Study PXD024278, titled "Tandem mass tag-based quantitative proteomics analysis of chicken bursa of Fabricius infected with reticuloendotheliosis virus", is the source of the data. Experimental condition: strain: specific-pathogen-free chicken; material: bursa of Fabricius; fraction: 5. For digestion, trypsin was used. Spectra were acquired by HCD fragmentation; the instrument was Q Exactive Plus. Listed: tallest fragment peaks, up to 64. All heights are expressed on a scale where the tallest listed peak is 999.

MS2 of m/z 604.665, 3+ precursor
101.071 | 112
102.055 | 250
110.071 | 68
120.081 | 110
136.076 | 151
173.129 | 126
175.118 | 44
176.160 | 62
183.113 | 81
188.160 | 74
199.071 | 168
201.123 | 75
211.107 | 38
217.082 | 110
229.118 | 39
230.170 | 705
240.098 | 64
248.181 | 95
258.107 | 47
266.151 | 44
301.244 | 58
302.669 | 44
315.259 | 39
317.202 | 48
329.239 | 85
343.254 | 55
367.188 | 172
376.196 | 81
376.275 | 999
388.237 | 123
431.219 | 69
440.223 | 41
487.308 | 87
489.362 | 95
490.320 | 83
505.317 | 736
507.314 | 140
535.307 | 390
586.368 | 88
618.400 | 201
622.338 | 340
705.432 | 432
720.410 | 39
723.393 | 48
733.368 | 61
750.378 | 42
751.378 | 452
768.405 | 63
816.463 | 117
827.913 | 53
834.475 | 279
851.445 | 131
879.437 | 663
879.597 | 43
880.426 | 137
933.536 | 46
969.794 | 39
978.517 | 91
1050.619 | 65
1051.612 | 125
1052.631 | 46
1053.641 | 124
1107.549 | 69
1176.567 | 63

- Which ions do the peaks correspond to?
  376.275 is y1 +K[TMT6plex]; 505.317 is y2 +E; 618.400 is y3 +L; 705.432 is y4 +S; 834.475 is y5 +E; 933.536 is y6 +V; 317.202 is b1 +[TMT6plex]-S; 388.237 is b2 +A; 535.307 is b3 +F; 622.338 is b4 +S; 751.378 is b5 +E; 879.437 is b6 +Q; 1107.549 is b8 +VE; 487.308 is y2-H2O; 816.463 is y5-H2O; 733.368 is b5-H2O; 1176.567 is b9-H2O; 507.314 is a3; 851.445 is a6; 173.129 is internal SL-CO; 183.113 is internal SL-H2O; 199.071 is internal SE-H2O; 201.123 is internal SL; 211.107 is internal VE-H2O; 217.082 is internal SE; 229.118 is internal VE; 240.098 is internal EQ-H2O; 258.107 is internal EQ; 101.071 is imm Q; 102.055 is imm E; 120.081 is imm F; 230.170 is tag ion

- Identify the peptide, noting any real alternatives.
  [TMT6plex]-SAFSEQVESLEK[TMT6plex]
Est. probability: 0.99